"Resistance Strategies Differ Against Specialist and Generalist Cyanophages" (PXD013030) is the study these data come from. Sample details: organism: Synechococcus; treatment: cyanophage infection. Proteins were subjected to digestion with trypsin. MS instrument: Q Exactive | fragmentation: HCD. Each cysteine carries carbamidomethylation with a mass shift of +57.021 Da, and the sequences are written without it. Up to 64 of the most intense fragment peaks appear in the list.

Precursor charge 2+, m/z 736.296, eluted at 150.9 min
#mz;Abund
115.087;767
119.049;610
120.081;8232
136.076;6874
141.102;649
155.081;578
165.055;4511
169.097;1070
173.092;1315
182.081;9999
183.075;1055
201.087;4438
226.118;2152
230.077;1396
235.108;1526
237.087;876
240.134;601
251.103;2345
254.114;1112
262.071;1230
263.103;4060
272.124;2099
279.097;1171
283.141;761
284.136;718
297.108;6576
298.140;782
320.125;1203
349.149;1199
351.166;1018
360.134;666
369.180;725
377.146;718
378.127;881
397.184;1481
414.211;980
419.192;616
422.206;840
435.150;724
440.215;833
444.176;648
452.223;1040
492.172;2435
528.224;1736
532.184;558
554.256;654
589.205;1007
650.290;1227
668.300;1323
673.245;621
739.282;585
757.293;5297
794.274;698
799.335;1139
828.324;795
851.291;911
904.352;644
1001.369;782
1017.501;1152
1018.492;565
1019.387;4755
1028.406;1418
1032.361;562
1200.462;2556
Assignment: no confident match
Precursor neutral mass: 1470.577 Da